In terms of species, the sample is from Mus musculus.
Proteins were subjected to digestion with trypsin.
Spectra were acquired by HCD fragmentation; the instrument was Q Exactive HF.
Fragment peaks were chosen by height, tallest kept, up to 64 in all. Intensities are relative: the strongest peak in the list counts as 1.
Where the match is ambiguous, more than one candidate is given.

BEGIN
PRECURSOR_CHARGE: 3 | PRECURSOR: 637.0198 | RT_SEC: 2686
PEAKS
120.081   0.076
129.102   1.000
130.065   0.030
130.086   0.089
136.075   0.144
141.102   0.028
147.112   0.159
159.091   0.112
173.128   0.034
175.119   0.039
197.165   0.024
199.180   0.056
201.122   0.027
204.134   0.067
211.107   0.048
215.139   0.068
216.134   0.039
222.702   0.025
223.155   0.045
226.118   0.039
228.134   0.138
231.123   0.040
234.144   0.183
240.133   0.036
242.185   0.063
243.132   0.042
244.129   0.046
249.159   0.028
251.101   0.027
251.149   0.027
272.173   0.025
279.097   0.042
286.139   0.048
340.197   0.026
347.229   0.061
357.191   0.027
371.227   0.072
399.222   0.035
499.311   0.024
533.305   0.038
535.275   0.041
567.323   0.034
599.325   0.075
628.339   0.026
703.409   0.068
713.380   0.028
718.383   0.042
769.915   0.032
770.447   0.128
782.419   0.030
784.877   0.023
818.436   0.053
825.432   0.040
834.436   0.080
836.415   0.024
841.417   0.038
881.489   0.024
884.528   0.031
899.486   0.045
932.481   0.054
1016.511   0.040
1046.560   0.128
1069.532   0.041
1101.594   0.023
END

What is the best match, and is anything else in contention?
1. IKEILDKHNN(deam)GIWISK (very strong)

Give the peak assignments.
y1-H2O	129.102
y1-NH3	130.086
y1	147.112
imm(W)	159.091
y2-H2O	216.134
y2	234.144
b2	242.185
internal N(deam)GI	286.139
y3	347.229
internal GIW	357.191
b3	371.227
y4	533.305
y9^2	535.275
y10^2	599.325
y6	703.409
y12^2	713.380
y13^2	769.915
y7	818.436
y14-H2O^2	825.432
y14^2	834.436
y8	932.481
y9	1069.532